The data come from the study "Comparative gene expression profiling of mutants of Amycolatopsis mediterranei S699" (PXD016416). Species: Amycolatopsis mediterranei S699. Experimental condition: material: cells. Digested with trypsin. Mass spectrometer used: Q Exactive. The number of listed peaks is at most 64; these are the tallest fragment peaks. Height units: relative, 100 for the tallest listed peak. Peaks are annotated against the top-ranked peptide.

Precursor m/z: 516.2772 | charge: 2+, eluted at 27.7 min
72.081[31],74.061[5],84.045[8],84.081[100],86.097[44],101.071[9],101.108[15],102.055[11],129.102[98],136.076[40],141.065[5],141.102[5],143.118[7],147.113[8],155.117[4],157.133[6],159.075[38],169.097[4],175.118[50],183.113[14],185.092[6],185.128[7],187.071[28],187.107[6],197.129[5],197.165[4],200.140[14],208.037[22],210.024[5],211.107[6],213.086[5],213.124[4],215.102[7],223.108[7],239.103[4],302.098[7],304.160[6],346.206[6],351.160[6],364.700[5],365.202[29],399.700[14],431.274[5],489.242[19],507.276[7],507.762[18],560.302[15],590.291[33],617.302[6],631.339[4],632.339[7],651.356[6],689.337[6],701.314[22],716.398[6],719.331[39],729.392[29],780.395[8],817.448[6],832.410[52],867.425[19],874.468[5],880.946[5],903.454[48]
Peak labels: y1 +R (175.12), y5 (489.24), y6 +T (590.29), y7 +E (719.33), y8 +L (832.41), y9 +A (903.45), b2 +KA (200.14), y7-H2O (701.31), y7-H2O²⁺ (351.16), b2-NH3 (183.11), a1 (101.11), precursor-H2O²⁺ (507.28), precursor-NH3²⁺ (507.76), immonium T (74.06), immonium E-H2O (84.05), immonium K-NH3 (84.08), immonium L/I (86.10), immonium E (102.06)
Peptide: KALETGAADR
Confidence: high
Other possibilities: none found
Mods: none; Mass error: -0.8 ppm; Intensity explained: 47%; Bond coverage: 6 of 9; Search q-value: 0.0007; Source protein: biotin--[biotin carboxyl-carrier protein] ligase (RAM_04955, A0A9R0NRS6); Order not fixed by the main ion series: G6-D9
Probably co-isolated: DADPADVQAK (2+), giving y1 (147.11), b2 (187.07), b3 (302.10), y3 (346.21), y5 (560.30), y6 (631.34)